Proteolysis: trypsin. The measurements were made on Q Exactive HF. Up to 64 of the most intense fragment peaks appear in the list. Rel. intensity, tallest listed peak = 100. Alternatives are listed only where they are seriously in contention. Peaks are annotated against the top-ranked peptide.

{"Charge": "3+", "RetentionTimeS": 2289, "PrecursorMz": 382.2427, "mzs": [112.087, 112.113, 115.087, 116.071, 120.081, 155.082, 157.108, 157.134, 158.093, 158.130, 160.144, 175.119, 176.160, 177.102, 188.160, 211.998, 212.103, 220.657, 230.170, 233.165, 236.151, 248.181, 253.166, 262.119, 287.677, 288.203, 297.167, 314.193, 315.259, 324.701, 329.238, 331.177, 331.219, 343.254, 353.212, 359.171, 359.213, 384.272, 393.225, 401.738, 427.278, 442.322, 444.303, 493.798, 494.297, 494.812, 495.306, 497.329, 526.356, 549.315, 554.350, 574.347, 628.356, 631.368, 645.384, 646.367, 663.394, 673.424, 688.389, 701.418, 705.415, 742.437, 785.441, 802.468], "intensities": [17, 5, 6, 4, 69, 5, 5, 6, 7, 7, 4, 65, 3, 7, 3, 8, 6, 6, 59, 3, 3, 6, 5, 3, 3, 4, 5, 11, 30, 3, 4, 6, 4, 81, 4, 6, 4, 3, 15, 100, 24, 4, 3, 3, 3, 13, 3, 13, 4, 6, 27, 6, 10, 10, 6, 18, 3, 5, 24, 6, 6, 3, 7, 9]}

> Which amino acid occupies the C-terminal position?
The residue is arginine (R).

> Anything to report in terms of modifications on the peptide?
Yes, it is modified: a TMT 6/10/11-plex tag on the N-terminus.

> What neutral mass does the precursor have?
1143.706 Da, calculated as (m/z − 1.00728) × 3.

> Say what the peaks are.
175.119: y1, 331.219: y2, 444.303: y3, 324.701: y5^2, 705.415: y6, 353.212: y6^2, 802.468: y7, 401.738: y7^2, 343.254: b1, 497.329: b3, 554.350: b4, 701.418: b5, 157.108: y1-H2O, 158.093: y1-NH3, 314.193: y2-NH3, 427.278: y3-NH3, 574.347: y4-NH3, 287.677: y4-NH3^2, 631.368: y5-NH3, 688.389: y6-NH3, 785.441: y7-NH3, 393.225: y7-NH3^2, 315.259: a1, 526.356: a4, 673.424: a5, 155.082: internal-PG, 212.103: internal-PGG, 262.119: internal-GGF, 359.171: internal-PGGF, 628.356: internal-PGGFLR, 112.087: Imm-R-NH3, 120.081: Imm-F, 230.170: tag ion

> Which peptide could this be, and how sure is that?
(tmt)-IPGGFLRR, 99%

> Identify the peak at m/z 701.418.
It is b5 at m/z 701.418: the first 5 residues (IPGGF), charge 1+.

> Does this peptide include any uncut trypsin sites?
1: after R7.

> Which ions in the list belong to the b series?
b1, b3, b4 and b5.